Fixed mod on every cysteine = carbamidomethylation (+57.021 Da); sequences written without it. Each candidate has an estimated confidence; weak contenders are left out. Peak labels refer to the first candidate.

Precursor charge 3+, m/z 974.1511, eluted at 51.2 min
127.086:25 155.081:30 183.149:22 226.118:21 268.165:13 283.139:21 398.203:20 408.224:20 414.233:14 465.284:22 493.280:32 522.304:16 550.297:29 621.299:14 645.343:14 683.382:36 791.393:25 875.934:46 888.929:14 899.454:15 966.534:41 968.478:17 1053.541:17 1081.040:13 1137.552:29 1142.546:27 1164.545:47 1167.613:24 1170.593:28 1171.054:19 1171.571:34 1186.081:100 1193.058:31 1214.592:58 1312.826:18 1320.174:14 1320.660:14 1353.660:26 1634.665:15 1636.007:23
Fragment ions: y7 = 683.382, y10 = 966.534, y13 = 1167.613, y15 = 1353.660, y19++ = 875.934, y21++ = 968.478, y24++ = 1081.040, y25++ = 1137.552, y26++ = 1186.081, y27++ = 1214.592, b2 = 155.081, b3 = 226.118, b4 = 283.139, b6 = 493.280, b7 = 550.297, b14 = 1170.593, a2 = 127.086, a6 = 465.284, a7 = 522.304, internal GPI = 268.165, internal PGDK = 398.203
Top candidate: GPAGPIGPP[+15.9949]GPAGQPGDKGEGGSP[+15.9949]GLP[+15.9949]GIAGPR (35%); or other (65%)

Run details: Cleavage enzyme: trypsin. Data were collected on LTQ Orbitrap Velos.